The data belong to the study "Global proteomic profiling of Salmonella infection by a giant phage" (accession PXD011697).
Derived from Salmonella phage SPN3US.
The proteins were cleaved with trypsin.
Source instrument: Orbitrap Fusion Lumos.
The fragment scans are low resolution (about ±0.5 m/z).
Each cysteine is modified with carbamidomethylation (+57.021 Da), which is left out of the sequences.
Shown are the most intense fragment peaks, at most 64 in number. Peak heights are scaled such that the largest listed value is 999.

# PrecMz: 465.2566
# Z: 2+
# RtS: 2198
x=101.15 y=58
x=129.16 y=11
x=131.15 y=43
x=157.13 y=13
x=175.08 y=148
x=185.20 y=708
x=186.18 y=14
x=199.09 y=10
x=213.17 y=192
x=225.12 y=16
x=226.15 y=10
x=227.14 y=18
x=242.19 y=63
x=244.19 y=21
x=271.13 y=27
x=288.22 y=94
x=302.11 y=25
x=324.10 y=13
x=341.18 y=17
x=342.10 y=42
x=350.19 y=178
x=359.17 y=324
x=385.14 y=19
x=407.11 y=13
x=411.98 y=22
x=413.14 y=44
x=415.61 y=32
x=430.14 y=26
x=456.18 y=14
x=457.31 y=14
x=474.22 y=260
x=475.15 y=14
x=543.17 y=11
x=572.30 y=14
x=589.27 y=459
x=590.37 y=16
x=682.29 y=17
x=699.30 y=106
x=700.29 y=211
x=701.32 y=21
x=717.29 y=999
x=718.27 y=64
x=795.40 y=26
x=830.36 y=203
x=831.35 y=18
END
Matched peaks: 175.08 y_1 +R, 288.22 y_2 +I, 359.17 y_3 +A, 474.22 y_4 +D, 589.27 y_5 +D, 717.29 y_6 +Q, 830.36 y_7 +L, 415.61 y_7(2+), 213.17 b_2 +VL, 271.13 y_2-NH3, 342.10 y_3-NH3, 699.30 y_6-H2O, 700.29 y_6-NH3, 350.19 y_6-H2O(2+), 185.20 a_2, 475.15 y_4 isotope, 590.37 y_5 isotope, 701.32 y_6-NH3 isotope, 718.27 y_6 isotope, 831.35 y_7 isotope
Sequences that fit:
* VLQDDAIR	firm, 99%
PTMs: none
Elemental formula: C39H68N12O14
Theoretical neutral mass: 928.4978 Da
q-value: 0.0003
Protein match: Putative major capsid protein (SPN3US_0075, G5DEG8)
Measured neutral mass: 928.499 Da